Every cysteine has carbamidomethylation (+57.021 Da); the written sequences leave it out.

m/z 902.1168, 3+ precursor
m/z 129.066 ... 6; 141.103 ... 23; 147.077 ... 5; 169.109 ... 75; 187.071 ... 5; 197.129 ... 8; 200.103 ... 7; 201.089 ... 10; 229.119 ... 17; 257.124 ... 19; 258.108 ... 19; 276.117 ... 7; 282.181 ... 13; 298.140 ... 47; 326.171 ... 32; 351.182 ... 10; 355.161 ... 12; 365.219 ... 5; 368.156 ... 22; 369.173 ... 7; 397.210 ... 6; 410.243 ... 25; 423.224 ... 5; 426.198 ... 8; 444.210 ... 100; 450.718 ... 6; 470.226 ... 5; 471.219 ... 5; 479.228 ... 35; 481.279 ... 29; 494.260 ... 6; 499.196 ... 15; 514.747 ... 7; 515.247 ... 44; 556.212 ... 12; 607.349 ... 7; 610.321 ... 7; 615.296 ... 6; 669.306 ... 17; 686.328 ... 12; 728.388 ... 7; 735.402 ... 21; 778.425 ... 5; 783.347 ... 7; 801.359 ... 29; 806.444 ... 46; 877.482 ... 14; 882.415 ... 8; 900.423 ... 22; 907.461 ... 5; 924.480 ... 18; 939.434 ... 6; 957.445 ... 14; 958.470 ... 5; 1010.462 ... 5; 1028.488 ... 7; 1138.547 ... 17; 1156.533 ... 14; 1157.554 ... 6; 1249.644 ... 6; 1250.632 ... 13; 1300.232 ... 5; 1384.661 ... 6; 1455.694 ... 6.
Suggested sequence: QQGAMGIDVGAQVEAPVEPALQAPAEGA - 99%
Calculated mass: 2703.3174 Da | Explained intensity: 69% | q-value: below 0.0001 | Neutral mass: 2703.329 Da
Fragment ions:
* 147.077 = y2
* 276.117 = y3
* 444.210 = y5
* 515.247 = y6
* 924.480 = y10
* 1249.644 = y13
* 257.124 = b2
* 686.328 = b7
* 801.359 = b8
* 900.423 = b9
* 957.445 = b10
* 1028.488 = b11
* 1156.533 = b12
* 1384.661 = b14
* 1455.694 = b15
* 129.066 = y2-H2O
* 258.108 = y3-H2O
* 426.198 = y5-H2O
* 907.461 = y10-NH3
* 368.156 = b4-NH3
* 499.196 = b5-NH3
* 556.212 = b6-NH3
* 669.306 = b7-NH3
* 783.347 = b8-H2O
* 882.415 = b9-H2O
* 939.434 = b10-H2O
* 1010.462 = b11-H2O
* 1138.547 = b12-H2O
* 187.071 = int(EG)
* 197.129 = int(PV)
* 200.103 = int(AQ)
* 201.089 = int(EA)
* 229.119 = int(ID)
* 282.181 = int(PAL)
* 298.140 = int(EAP)
* 326.171 = int(PVE)
* 355.161 = int(PAEG)
* 397.210 = int(VEAP)
* 410.243 = int(PALQ)
* 423.224 = int(PVEP)
* 481.279 = int(PALQA)
* 494.260 = int(PVEPA)
* 607.349 = int(PVEPAL)

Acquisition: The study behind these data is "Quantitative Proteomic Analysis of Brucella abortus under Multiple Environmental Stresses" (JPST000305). Organism(s): Brucella abortus. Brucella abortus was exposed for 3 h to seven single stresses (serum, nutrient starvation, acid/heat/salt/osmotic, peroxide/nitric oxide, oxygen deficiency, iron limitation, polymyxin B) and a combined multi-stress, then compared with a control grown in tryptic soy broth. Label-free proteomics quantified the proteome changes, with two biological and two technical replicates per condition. Sample details: strain: 104-M; material: cells. Digestion enzyme: trypsin. Instrument = Q Exactive.